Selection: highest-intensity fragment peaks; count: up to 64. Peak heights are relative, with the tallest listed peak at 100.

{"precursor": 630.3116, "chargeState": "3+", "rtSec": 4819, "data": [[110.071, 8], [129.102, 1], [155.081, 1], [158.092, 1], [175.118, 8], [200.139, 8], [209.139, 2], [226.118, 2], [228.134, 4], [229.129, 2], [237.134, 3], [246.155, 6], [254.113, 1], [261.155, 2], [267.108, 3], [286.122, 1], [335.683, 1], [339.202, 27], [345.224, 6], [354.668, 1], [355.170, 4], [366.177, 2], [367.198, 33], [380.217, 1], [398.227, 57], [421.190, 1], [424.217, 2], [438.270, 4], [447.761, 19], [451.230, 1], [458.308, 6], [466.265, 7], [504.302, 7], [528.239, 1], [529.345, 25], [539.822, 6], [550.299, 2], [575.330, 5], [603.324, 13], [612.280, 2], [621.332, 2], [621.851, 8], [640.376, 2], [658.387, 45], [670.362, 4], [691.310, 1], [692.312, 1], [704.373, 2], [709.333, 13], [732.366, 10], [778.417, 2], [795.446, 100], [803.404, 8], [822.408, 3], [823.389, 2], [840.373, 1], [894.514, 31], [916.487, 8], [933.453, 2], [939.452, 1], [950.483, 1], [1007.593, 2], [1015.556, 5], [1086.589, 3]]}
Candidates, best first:
* NIADNPTNVQLPGMYNK (confidence 90%)
Modified residues: none
Chemical formula: C81H129N23O27S
Mass error: -1.0 ppm
Share of listed intensity explained: 8%
Observed mass: 1887.913 Da
Termini: one end was not made by the enzyme
Peak labels: 261.155 (y2) | 424.217 (y3) | 612.280 (y5) | 709.333 (y6) | 355.170 (y6²⁺) | 822.408 (y7) | 950.483 (y8) | 228.134 (b2) | 528.239 (b5) | 939.452 (b9) | 129.102 (y1-H2O) | 692.312 (y6-NH3) | 933.453 (y8-NH3) | 200.139 (a2)

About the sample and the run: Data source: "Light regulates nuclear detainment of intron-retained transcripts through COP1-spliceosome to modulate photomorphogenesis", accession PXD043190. The sample derives from Arabidopsis thaliana. The sample: genotype: DCS3 overexpression (HA tag); treatment: immunoprecipitation bait DCS3 (HA tag). The proteins were cleaved with trypsin. The mass spectrometer used was Orbitrap Fusion, with HCD as the fragmentation method.